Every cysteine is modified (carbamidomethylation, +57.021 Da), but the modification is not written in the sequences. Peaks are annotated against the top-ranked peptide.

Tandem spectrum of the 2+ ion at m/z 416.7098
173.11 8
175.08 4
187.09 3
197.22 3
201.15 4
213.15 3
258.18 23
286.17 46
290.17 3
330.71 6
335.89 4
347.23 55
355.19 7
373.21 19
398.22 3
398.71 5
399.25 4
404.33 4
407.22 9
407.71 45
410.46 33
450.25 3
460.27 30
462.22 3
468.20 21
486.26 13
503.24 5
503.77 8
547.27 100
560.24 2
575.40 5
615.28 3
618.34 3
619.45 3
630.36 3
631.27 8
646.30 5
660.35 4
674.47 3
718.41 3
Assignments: 173.11 (b2), 175.08 (y1), 258.18 (a3), 286.17 (b3), 290.17 (y2), 330.71 (y6^2+), 347.23 (y3), 355.19 (b4-H2O), 373.21 (b4), 407.71 (precursor-H2O^2+), 460.27 (y4), 468.20 (b5-H2O), 486.26 (b5), 547.27 (y5), 630.36 (a7), 660.35 (y6)
Candidates: {"DGLSLGDR": "99%"}
PTMs: none
Intensity explained: 75%
Cleavages seen: 6 of 7
Protein: Sugar phosphate transporter domain-containing protein (AB1Y20_015977, A0AB34K2X2)
Organism: Prymnesium parvum
Neutral mass: 831.405 Da
Residues the ladder does not order: D1-G2

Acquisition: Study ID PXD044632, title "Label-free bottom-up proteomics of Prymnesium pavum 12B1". Sampled organism(s): Prymnesium parvum. Sample conditions: strain: 12B1; material: lyophilized cell pellet; extract: tryptic peptides (urea/SDS lysate). The digesting enzyme was trypsin. Fragmentation by CID; spectra measured on Orbitrap Fusion. Fragments were measured at unit resolution, so match them within 0.5 m/z.